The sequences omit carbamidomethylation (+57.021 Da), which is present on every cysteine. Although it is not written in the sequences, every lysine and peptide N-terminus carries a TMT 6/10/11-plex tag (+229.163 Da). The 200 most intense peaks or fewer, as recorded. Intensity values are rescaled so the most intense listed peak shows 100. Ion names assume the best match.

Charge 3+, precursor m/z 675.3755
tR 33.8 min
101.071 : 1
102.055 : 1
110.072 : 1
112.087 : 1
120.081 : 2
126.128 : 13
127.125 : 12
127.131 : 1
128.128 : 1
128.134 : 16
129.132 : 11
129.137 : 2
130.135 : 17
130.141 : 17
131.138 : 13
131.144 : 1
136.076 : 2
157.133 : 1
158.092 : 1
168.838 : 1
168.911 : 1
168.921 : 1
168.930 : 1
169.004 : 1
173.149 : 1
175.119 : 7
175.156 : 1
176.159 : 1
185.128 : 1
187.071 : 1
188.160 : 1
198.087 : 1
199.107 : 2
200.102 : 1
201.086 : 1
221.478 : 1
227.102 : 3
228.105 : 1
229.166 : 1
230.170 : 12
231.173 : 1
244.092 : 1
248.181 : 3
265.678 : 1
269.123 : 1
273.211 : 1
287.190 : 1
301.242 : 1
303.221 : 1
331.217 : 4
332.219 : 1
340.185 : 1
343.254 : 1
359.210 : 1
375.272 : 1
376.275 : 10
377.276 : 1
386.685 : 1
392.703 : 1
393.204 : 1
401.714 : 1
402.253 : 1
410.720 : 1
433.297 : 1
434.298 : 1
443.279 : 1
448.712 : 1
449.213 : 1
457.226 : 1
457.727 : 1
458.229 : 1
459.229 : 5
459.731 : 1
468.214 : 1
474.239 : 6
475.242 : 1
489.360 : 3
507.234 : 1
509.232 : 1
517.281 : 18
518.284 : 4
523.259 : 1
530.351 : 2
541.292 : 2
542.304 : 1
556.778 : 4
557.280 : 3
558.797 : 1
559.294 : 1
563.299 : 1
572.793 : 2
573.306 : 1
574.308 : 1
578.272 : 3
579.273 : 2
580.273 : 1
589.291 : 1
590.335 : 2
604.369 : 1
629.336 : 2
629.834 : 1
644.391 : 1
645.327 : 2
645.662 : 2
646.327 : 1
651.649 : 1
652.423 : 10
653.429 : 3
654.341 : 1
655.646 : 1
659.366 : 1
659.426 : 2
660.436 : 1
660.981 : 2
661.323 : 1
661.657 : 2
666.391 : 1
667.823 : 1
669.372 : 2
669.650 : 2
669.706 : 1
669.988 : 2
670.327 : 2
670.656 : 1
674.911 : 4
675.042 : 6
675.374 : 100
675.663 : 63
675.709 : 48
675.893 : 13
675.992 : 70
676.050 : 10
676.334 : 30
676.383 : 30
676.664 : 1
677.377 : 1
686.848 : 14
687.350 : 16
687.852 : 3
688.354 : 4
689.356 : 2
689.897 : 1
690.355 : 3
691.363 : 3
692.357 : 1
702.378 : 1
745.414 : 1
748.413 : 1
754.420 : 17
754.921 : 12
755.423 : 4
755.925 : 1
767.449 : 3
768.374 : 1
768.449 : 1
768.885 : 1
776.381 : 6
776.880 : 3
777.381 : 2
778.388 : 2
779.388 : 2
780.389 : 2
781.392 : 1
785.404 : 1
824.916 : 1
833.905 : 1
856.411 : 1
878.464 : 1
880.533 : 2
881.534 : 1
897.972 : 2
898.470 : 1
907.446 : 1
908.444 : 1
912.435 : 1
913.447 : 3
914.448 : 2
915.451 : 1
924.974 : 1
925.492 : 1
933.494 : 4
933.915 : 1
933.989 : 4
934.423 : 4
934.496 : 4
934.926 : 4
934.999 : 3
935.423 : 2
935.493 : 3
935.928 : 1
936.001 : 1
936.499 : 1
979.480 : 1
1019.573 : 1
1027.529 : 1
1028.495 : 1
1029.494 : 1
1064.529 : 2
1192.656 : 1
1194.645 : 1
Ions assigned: immonium Q (101.07) | immonium E (102.06) | immonium R-NH3 (112.09) | tag reporter (126.13) | tag reporter (127.13) | tag reporter (127.13) | tag reporter (128.13) | tag reporter (128.13) | tag reporter (129.13) | tag reporter (129.14) | tag reporter (130.14) | tag reporter (130.14) | tag reporter (131.14) | tag reporter (131.14) | immonium Y (136.08) | int. AD (187.07) | tag ion (230.17) | tag ion 13C (231.17) | int. DQ (244.09) | a1 (303.22) | b1 (331.22) | b1 13C (332.22) | y1 (376.28) | y1 13C (377.28) | b5++ (401.71) | b2 (402.25) | b6++ (459.23) | b6++ 13C (459.73) | y2 (489.36) | b3 (517.28) | b3 13C (518.28) | b7++ (523.26) | b8++ (572.79) | b9++ (629.34) | b9++ 13C (629.83) | y3 (652.42) | y3 13C (653.43) | precursor-H2O+++ (669.37) | precursor-H2O+++ 13C (669.71) | precursor+++ (675.37) | precursor+++ 13C (675.71) | b10++ (686.85) | b10++ 13C (687.35) | b10++ 13C2 (687.85) | b10++ 13C3 (688.35) | y9++ (689.90) | y10-H2O++ (745.41) | y10++ (754.42) | y10++ 13C (754.92) | y10++ 13C2 (755.42) | y10++ 13C3 (755.93) | y4 (767.45) | b11++ (768.37) | y4 13C (768.45) | b5-NH3 (785.40) | b12++ (824.92) | y5 (880.53) | y5 13C (881.53)
Possible identities:
1. TADERDQVIDYIK 99%
Mods: only the fixed ones | Molecular formula: C83[13C]8H148N20[15N]2O29 | Theoretical neutral mass: 2023.0992 Da | Precursor error: +2.7 ppm | Explained intensity: 50% | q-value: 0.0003 | Protein match: Uncharacterized protein (DQK91_07170, A0A6P1ZM83) | Residues: 80-92 | Precursor neutral mass: 2023.105 Da | Cleavage: one end was not made by the enzyme | Order not shown by the fragments: none

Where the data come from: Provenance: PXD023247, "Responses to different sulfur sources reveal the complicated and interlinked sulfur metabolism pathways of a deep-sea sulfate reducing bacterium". Taxon: Oceanidesulfovibrio marinus. Sample conditions: run type: fraction series; strain: CS1; material: cells. The digestion used trypsin. Run on Q Exactive Plus, fragmented with HCD.